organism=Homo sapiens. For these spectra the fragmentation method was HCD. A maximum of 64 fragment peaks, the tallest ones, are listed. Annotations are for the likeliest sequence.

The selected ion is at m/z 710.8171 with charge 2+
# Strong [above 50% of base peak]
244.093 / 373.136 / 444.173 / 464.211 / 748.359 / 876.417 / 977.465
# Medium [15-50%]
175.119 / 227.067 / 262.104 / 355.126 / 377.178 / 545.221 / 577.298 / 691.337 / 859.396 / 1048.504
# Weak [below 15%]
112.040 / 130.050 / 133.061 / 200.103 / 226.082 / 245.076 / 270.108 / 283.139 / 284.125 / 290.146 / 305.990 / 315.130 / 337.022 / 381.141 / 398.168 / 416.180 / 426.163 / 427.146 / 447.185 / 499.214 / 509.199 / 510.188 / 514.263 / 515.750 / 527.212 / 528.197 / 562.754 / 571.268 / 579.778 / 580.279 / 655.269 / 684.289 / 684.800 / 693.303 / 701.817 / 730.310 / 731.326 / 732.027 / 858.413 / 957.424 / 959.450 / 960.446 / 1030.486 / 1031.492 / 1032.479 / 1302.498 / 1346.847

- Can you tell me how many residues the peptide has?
  The peptide has 13 residues.

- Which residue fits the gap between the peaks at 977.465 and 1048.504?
  A gap of 71.039 fits alanine (A), residue mass 71.037.

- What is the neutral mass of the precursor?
  1419.620 Da. Working: subtract the proton mass 1.00728 from the m/z, then multiply by 2.

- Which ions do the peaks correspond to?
  y1 (175.119), y2 (290.146), y3 (377.178), y4 (464.211), y5 (577.298), y6 (691.337), y7 (748.359), y8 (876.417), y9 (977.465), y10 (1048.504), b1 (130.050), b2 (245.076), b3 (373.136), b4 (444.173), b5 (545.221), b9 (957.424), y4-NH3 (447.185), y7-NH3 (731.326), y8-H2O (858.413), y8-NH3 (859.396), y9-H2O (959.450), y9-NH3 (960.446), y10-H2O (1030.486), y10-H2O++ (515.750), y11-H2O++ (579.778), b2-H2O (227.067), b3-H2O (355.126), b4-H2O (426.163), b4-NH3 (427.146), b5-H2O (527.212), b5-NH3 (528.197), b6-H2O (655.269), a4 (416.180), precursor-H2O++ (701.817), internal-QA (200.103), internal-DQ (244.093), internal-DQA (315.130), y11-H2O++ 13C (580.279), y10-H2O 13C (1031.492)

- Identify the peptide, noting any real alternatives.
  {"[Acetyl]-SDQATQGNISSDR": "99%"}

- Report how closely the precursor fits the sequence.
  By calculation the m/z is 710.8186, which means an error of -2.1 ppm.

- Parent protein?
  Sister chromatid cohesion protein PDS5 homolog A (PDS5A, Q29RF7), residues 1223 to 1235.